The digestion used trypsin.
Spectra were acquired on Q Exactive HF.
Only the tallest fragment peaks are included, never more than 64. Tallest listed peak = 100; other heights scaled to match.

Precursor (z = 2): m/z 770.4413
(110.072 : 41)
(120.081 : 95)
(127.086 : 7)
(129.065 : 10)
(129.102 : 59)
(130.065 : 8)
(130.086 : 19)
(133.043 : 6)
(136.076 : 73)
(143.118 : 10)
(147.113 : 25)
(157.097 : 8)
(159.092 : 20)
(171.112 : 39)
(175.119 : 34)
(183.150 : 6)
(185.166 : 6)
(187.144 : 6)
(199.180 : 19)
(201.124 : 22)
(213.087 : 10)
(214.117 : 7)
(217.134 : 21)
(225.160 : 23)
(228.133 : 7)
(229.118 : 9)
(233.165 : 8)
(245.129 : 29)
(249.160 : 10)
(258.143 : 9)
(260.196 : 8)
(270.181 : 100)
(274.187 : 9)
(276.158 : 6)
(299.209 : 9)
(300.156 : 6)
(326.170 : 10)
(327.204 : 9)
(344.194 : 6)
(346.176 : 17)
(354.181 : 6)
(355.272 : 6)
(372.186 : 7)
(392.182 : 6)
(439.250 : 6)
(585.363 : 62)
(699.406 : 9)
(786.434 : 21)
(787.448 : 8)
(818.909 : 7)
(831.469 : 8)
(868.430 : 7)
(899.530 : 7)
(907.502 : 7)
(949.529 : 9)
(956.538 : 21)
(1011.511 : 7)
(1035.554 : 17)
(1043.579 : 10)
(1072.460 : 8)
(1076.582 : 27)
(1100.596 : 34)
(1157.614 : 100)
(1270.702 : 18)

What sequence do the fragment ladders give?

The 2+ precursor at m/z 770.4413 corresponds to a neutral mass of 1538.868 Da.

y ladder, starting at 19.018 for water plus a proton, read from the C-terminus:
y1 147.113: +128.095 = K
y2 260.196: +113.083 = L/I
y? 585.363: +325.167 = an unresolved gap
y? 699.406: +114.043 = N
y? 786.434: +87.028 = S
y? 899.530: +113.096 = L/I
y? 956.538: +57.008 = G
y? 1043.579: +87.041 = S
y? 1100.596: +57.017 = G
y? 1157.614: +57.018 = G
y? 1270.702: +113.088 = L/I
MH+ minus the last y ion: 269.17 = a gap consistent with L/I + R

The b-ion series, read from the N-terminus, with a start of 1.007 (one proton):
b? 157.097: +156.090 = a gap consistent with R, or G + V
b? 270.181: +113.084 = L/I

Result: [156.090 Da]LLGGSGLSN[325.167 Da]LK, incomplete where a mass is shown. L stands for leucine or isoleucine, which have the same mass.

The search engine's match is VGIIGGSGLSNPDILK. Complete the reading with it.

156.090 Da is VG, whose residues add up to 156.090.
325.167 Da is PDI, whose residues add up to 325.164.
The peptide's calculated mass is 1538.867 Da.

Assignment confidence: 99%
Peak annotations: y1 +K 147.11; y2 +L 260.20; y5 +PDI 585.36; y6 +N 699.41; y7 +S 786.43; y8 +L 899.53; y9 +G 956.54; y10 +S 1043.58; y11 +G 1100.60; y12 +G 1157.61; y13 +I 1270.70; b2 +VG 157.10; b3 +I 270.18; y1-NH3 130.09; y3-H2O 355.27; b12-NH3 1035.55; a2 129.10; int. GI-CO 143.12; int. GI 171.11; int. LS 201.12; int. PD 213.09; int. IGG 228.13; int. DI 229.12; int. SGL 258.14; int. PDI 326.17; int. GLSN 372.19